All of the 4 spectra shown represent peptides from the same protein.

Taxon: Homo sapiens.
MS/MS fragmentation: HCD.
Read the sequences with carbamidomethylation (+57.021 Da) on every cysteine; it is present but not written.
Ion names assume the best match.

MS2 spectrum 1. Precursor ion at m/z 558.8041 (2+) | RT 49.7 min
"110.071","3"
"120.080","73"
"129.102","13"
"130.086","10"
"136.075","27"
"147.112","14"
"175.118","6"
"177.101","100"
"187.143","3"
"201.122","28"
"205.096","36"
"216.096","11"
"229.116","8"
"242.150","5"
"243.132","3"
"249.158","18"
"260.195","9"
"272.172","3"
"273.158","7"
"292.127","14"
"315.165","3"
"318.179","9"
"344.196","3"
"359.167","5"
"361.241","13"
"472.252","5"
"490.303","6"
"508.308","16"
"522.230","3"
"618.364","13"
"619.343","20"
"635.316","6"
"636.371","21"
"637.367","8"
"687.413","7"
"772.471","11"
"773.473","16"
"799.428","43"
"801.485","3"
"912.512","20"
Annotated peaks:
m/z 147.112: y1
m/z 260.195: y2
m/z 361.241: y3
m/z 508.308: y4
m/z 636.371: y5
m/z 799.428: y6
m/z 912.512: y7
m/z 205.096: b2
m/z 318.179: b3
m/z 129.102: y1-H2O
m/z 130.086: y1-NH3
m/z 490.303: y4-H2O
m/z 619.343: y5-NH3
m/z 177.101: a2
m/z 292.127: YQ internal
m/z 120.080: imm F
m/z 136.075: imm Y
Candidate sequences:
#1 GFLYQFTLK | high

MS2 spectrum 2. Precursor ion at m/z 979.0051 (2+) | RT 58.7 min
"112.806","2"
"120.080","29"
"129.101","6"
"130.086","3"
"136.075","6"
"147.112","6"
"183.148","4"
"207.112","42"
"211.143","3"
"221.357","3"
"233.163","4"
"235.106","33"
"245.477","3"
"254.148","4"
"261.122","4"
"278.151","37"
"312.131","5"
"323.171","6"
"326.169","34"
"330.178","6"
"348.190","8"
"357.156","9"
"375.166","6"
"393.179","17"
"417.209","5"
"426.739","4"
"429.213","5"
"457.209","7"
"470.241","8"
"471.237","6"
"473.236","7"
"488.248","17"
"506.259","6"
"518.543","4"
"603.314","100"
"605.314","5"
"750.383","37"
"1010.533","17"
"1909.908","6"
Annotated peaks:
m/z 147.112: y1
m/z 278.151: y2
m/z 393.179: y3
m/z 603.314: y5
m/z 750.383: y6
m/z 1010.533: y8
m/z 235.106: b2
m/z 348.190: b3
m/z 506.259: b5
m/z 129.101: y1-H2O
m/z 130.086: y1-NH3
m/z 375.166: y3-H2O
m/z 330.178: b3-H2O
m/z 417.209: b4-H2O
m/z 488.248: b5-H2O
m/z 207.112: a2
m/z 183.148: PL-CO internal
m/z 211.143: PL internal
m/z 326.169: PLD internal
m/z 457.209: PLDM internal
m/z 473.236: FPLD internal
m/z 120.080: imm F
Candidate sequences:
#1 SFLSAIDNVFLFPLDMK | high

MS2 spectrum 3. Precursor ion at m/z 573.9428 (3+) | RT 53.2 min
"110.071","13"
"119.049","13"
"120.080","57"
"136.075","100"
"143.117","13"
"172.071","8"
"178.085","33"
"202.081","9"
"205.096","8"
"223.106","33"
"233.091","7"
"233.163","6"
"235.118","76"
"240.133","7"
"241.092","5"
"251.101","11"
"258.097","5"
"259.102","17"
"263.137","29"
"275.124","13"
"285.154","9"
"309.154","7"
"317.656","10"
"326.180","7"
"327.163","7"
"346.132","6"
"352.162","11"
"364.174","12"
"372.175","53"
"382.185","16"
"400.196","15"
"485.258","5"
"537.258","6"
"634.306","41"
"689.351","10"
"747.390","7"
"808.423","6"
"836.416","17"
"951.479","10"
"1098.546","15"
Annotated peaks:
m/z 263.137: y2
m/z 400.196: y3
m/z 537.258: y4
m/z 634.306: y5
m/z 317.656: y5++
m/z 747.390: y6
m/z 951.479: y8
m/z 1098.546: y9
m/z 251.101: b2
m/z 382.185: y3-H2O
m/z 233.091: b2-H2O
m/z 223.106: a2
m/z 172.071: NG internal
m/z 202.081: SN internal
m/z 205.096: FG internal
m/z 235.118: PH internal
m/z 241.092: SNG-H2O internal
m/z 259.102: SNG internal
m/z 275.124: HH internal
m/z 285.154: NGI internal
m/z 346.132: SSNG internal
m/z 352.162: FGF internal
m/z 372.175: PHH internal
m/z 485.258: LPHH internal
m/z 110.071: imm H
m/z 120.080: imm F
m/z 136.075: imm Y
Candidate sequences:
#1 YSSNGIFGFLPHHPF | high

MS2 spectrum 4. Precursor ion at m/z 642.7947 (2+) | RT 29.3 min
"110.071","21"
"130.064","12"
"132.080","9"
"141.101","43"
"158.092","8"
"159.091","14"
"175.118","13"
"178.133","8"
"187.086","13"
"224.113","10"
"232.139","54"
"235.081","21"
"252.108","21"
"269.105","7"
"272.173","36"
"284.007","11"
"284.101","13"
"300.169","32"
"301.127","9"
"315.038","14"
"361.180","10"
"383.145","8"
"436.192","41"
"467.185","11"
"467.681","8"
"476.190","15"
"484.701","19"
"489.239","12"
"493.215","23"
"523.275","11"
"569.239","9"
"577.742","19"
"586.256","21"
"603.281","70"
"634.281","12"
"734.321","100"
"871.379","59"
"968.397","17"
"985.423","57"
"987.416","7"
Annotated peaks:
m/z 175.118: y1
m/z 232.139: y2
m/z 361.180: y3
m/z 489.239: y4
m/z 603.281: y5
m/z 734.321: y6
m/z 871.379: y7
m/z 436.192: y7++
m/z 985.423: y8
m/z 493.215: y8++
m/z 586.256: y9++
m/z 300.169: b2
m/z 158.092: y1-NH3
m/z 968.397: y8-NH3
m/z 484.701: y8-NH3++
m/z 577.742: y9-NH3++
m/z 272.173: a2
m/z 634.281: prec-NH3++
m/z 224.113: NH-CO internal
m/z 252.108: NH internal
m/z 269.105: HM internal
m/z 301.127: WN internal
m/z 383.145: NHM internal
m/z 110.071: imm H
m/z 159.091: imm W
Candidate sequences:
#1 LWNHMNQEGR | high

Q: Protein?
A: Alpha-1,4-N-acetylglucosaminyltransferase (A4GNT, Q9UNA3).

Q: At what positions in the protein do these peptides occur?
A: GFLYQFTLK (18-26), SFLSAIDNVFLFPLDMK (106-122), YSSNGIFGFLPHHPF (189-203), LWNHMNQEGR (289-298).

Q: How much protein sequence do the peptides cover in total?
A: Of the 340 residues in the protein, the peptides cover 51, or 15%.